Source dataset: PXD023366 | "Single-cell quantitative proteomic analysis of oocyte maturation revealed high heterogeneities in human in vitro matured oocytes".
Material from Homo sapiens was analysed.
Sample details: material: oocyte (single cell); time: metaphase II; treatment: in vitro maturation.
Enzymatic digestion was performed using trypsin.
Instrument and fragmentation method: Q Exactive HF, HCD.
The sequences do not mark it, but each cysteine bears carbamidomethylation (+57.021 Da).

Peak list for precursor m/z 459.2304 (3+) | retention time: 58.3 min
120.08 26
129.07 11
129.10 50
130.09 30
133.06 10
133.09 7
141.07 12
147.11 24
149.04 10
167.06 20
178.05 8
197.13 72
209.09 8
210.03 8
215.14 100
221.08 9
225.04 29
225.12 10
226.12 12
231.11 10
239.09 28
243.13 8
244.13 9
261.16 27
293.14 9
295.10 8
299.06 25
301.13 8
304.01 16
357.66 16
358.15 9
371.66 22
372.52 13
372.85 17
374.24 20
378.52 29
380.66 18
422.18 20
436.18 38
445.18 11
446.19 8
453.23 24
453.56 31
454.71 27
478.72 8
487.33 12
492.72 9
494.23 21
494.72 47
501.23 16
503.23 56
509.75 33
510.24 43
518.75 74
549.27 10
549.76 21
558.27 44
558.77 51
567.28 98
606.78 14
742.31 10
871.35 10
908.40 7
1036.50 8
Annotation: 147.11 [y1 +K]; 261.16 [y2 +N]; 374.24 [y3 +L]; 487.33 [y4 +L]; 1036.50 [y9]; 518.75 [y9^2+]; 567.28 [y10^2+ +P]; 378.52 [y10^3+]; 243.13 [b2 +EL]; 129.10 [y1-H2O]; 130.09 [y1-NH3]; 244.13 [y2-NH3]; 509.75 [y9-H2O^2+]; 510.24 [y9-NH3^2+]; 558.27 [y10-H2O^2+]; 558.77 [y10-NH3^2+]; 225.12 [b2-H2O]; 742.31 [b7-H2O]; 871.35 [b8-H2O]; 215.14 [a2]; 453.23 [parent-H2O^3+]; 453.56 [parent-NH3^3+]
Match: ELPPGVEELLNK with a calcium ion in place of two protons (+37.947 Da) (unlocalised)
Certainty: 0.90
Organism: Homo sapiens
Measured neutral mass: 1374.669 Da